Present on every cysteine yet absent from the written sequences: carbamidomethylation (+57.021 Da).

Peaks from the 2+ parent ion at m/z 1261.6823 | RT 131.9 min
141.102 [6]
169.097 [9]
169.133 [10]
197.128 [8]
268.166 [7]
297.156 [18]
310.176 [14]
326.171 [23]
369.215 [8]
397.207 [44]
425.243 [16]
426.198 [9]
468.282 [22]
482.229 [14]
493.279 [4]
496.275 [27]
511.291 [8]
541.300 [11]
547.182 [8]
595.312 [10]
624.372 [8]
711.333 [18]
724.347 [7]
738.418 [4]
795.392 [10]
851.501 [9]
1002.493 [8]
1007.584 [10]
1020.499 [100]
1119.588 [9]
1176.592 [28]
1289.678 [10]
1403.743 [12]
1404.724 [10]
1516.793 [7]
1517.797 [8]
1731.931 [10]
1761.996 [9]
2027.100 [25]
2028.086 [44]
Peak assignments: 310.176: y2 +YK; 482.229: y4 +GD; 595.312: y5 +I; 724.347: y6 +E; 795.392: y7 +A; 1020.499: y9 +PQ; 1119.588: y10 +V; 1176.592: y11 +G; 1289.678: y12 +L; 1403.743: y13 +N; 1516.793: y14 +L; 2027.100: y19; 169.097: b2 +AP; 268.166: b3 +V; 397.207: b4 +E; 496.275: b5 +V; 1002.493: y9-H2O; 141.102: a2; 369.215: a4; 468.282: a5; 169.133: int(PV-CO); 197.128: int(PV); 297.156: int(PAQ); 326.171: int(PVE); 425.243: int(PVEV); 426.198: int(PQAE); 511.291: int(PAQTL); 624.372: int(PAQTLL); 1517.797: y14 M+1; 2028.086: y19 M+1
Leading candidate: APVEVPAQTLLNLGVPQAEIGDYK, firm
Molecular formula: C114H184N28O36 | Theoretical neutral mass: 2521.3428 Da | Matched intensity: 85% | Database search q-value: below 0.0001 | Protein: Type IV pilus biogenesis protein PilB (pilB, Q6MMW4) | Precursor neutral mass: 2521.350 Da | Order taken from the database: A1-P2, P6-L10, P16-Q17, G21-D22, Y23-K24

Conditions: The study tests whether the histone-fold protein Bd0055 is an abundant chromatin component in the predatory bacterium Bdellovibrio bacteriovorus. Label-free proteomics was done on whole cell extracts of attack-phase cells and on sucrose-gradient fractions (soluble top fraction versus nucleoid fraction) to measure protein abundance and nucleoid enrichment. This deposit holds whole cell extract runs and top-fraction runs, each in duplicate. Experimental condition: organism: Bdellovibrio bacteriovorus; material: cells; extract: whole cell extract; method: Q Exactive, HCD, 120 min gradient. Protease: trypsin. Fragmentation = HCD.